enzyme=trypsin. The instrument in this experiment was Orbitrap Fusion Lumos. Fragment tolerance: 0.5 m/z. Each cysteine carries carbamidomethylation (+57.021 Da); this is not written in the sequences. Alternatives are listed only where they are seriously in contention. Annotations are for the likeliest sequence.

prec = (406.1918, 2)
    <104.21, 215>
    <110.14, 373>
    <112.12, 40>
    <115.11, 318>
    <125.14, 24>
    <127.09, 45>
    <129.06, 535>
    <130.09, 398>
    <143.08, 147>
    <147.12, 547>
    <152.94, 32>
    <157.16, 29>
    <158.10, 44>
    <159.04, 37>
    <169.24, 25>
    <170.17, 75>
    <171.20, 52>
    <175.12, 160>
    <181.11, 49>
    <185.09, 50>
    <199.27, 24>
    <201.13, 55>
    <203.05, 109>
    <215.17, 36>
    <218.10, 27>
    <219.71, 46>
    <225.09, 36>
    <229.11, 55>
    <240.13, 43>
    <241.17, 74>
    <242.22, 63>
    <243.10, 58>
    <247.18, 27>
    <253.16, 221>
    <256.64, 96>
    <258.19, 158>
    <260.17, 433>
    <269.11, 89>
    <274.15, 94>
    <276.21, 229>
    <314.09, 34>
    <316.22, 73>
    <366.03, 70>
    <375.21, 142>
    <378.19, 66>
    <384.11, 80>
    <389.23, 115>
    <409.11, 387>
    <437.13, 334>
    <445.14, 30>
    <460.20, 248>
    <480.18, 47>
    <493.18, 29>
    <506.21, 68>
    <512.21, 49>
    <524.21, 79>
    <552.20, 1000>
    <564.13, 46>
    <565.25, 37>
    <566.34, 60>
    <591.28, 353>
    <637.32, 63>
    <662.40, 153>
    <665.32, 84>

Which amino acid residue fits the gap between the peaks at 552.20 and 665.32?
Gap of 113.12 observed, consistent with residue mass 113.08 for leucine or isoleucine (L/I).

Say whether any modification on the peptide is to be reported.
Yes, list cyclisation to pyroglutamate on the N-terminus.

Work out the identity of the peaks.
104.21 [Imm-M]; 110.14 [Imm-H]; 112.12 [b1]; 129.06 [y1-18]; 147.12 [y1]; 256.64 [y4^2+]; 260.17 [y2]; 375.21 [y3]; 437.13 [b4]; 512.21 [y4]; 524.21 [a5]; 552.20 [b5]; 637.32 [a6]; 665.32 [b6]

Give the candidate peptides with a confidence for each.
[-17.0265]-QGMHDLK 98%

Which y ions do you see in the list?
y1, y2, y3 and y4.

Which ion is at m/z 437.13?
That peak, m/z 437.13, is b4: the first 4 residues (QGMH), charge 1+.

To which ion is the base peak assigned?
Assignment for m/z 552.20: b5, i.e. the first 5 residues (QGMHD), charge 1+.

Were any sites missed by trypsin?
No missed sites.